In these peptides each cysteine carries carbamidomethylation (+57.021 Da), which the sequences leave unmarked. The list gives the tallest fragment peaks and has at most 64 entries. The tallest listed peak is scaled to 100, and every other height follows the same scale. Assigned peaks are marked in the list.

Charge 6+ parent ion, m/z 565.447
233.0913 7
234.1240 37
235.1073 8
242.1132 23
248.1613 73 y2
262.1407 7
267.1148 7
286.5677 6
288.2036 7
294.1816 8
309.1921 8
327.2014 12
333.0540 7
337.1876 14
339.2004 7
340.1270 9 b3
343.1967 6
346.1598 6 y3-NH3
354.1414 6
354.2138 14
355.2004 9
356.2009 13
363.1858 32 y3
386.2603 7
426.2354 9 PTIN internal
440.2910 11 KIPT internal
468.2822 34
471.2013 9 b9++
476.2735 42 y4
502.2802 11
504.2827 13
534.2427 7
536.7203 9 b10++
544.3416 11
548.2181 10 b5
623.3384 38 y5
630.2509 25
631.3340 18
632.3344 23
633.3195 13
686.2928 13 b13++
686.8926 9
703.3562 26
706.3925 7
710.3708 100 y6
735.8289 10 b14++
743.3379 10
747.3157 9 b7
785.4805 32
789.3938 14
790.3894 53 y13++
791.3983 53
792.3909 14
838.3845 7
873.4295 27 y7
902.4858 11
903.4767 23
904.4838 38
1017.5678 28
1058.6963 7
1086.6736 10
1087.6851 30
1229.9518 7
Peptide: DSHHAAQHGMELGVKIPTINTNYYSFLDTK (prob. 90%)
Calculated monoisotopic mass: 3386.6354 Da
Share of listed intensity explained: 40%
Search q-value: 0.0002

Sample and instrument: Recorded for this sample: organism: Helicobacter pylori. Protease: trypsin.